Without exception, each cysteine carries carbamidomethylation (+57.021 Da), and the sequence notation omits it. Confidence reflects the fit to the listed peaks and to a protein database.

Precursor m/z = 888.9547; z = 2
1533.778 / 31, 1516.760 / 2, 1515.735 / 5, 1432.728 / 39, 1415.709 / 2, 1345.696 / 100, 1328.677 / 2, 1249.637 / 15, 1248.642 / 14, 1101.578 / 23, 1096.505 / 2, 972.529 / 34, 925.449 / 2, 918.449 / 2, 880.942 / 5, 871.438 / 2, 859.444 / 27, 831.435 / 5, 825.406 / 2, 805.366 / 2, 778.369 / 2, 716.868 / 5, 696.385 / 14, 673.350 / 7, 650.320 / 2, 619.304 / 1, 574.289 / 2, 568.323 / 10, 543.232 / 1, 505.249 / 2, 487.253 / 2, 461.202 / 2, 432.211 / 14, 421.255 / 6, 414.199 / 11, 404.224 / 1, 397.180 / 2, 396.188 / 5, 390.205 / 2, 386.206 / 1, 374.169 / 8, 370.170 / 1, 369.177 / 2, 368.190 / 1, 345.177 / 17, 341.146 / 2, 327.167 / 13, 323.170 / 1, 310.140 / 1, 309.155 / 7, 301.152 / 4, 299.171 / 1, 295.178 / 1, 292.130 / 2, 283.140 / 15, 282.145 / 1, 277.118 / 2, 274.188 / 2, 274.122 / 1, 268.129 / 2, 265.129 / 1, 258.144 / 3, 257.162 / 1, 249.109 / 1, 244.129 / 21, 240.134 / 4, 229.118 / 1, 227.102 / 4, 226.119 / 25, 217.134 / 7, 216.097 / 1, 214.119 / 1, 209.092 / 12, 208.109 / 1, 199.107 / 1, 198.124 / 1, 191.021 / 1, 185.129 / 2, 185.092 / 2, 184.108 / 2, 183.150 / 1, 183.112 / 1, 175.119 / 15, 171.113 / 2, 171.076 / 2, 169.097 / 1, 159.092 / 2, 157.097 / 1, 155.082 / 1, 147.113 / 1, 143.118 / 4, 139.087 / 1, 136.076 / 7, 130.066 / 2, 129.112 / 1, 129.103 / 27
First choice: DKTSPFELYQFFVR [confident, 99%]
Modified residues: none | Mass error: +3.7 ppm | Intensity explained: 75% | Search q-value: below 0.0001 | From protein: Tyrosine--tRNA ligase, mitochondrial (YARS2, Q9Y2Z4) | Residues: 295-308 | Organism: Homo sapiens
Marked peaks:
ion	m/z
y10	1345.696
y11	1432.728
y7	972.529
y12	1533.778
y6	859.444
b2-H2O	226.119
y8	1101.578
b2	244.129
b3	345.177
y1	175.119
y9 iso1	1249.637
y9	1248.642
b4	432.211
y5	696.385
b3-H2O	327.167
b4-H2O	414.199
y4	568.323
int. PFE	374.169
imm Y	136.076
y10^2	673.350
y3	421.255
y13^2	831.435
y11^2	716.868
b2-NH3	227.102
y2	274.188
int. FE	277.118
int. PFELY	650.320
int. YQ	292.130
y10-NH3	1328.677
y12-NH3	1516.760
y11-NH3	1415.709
int. PFEL	487.253
int. SP	185.092
b8	918.449
int. SPFE	461.202
b7	805.366
int. FEL	390.205
y3-NH3	404.224
y2-NH3	257.162
int. SP-CO	157.097
imm R	129.112

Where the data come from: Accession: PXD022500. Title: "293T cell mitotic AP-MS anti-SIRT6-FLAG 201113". Biological source: Homo sapiens. The sample: strain: HEK293T; material: cells; treatment: paclitaxel (mitotic arrest); time: mitosis; medium: DMEM with 10% fetal bovine serum; extract: anti-FLAG immunoprecipitation, in-gel digest. The sample was digested using trypsin. Instrument: Q Exactive HF; fragmentation: HCD.